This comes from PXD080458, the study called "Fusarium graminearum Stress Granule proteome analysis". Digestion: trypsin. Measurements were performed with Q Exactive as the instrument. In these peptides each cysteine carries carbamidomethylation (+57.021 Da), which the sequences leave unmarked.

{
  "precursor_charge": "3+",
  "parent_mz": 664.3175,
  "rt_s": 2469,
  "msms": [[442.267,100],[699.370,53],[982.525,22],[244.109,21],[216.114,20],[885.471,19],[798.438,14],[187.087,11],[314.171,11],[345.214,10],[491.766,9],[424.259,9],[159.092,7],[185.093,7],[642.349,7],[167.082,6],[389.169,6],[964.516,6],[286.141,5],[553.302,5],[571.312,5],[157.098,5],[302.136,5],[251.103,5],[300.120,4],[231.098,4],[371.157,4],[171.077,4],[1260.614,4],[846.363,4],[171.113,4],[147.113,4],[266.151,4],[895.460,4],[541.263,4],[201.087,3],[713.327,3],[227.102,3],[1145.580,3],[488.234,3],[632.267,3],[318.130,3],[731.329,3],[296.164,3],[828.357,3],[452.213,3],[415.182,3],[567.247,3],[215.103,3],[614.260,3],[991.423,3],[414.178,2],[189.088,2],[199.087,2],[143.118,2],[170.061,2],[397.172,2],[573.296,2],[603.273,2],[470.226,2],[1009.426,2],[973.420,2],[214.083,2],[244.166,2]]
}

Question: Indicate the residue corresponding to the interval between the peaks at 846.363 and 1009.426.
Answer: The two peaks differ by 163.063; this matches tyrosine (Y), residue mass 163.063.

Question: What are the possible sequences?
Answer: GWSTEAVDYPSVGAEPPTK
Posterior probability: 99%
Not ruled out: n/a

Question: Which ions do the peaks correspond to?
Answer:
* 147.11 = y1
* 345.21 = y3
* 442.27 = y4
* 571.31 = y5
* 642.35 = y6
* 699.37 = y7
* 798.44 = y8
* 885.47 = y9
* 982.53 = y10
* 491.77 = y10++
* 1145.58 = y11
* 573.30 = y11++
* 1260.61 = y12
* 244.11 = b2
* 632.27 = b6
* 846.36 = b8
* 1009.43 = b9
* 424.26 = y4-H2O
* 553.30 = y5-H2O
* 964.52 = y10-H2O
* 414.18 = b4-H2O
* 614.26 = b6-H2O
* 713.33 = b7-H2O
* 828.36 = b8-H2O
* 991.42 = b9-H2O
* 216.11 = a2
* 143.12 = AV-CO internal
* 157.10 = VG internal
* 167.08 = PS-H2O internal
* 171.08 = ST-H2O internal
* 171.11 = AV internal
* 185.09 = PS internal
* 189.09 = ST internal
* 201.09 = EA internal
* 215.10 = VD internal
* 227.10 = EP internal
* 231.10 = TE internal
* 286.14 = AVD internal
* 296.16 = PPT internal
* 300.12 = STE-H2O internal
* 302.14 = TEA internal
* 318.13 = STE internal
* 389.17 = STEA internal
* 415.18 = EAVD internal
* 541.26 = PSVGAE internal
* 159.09 = imm W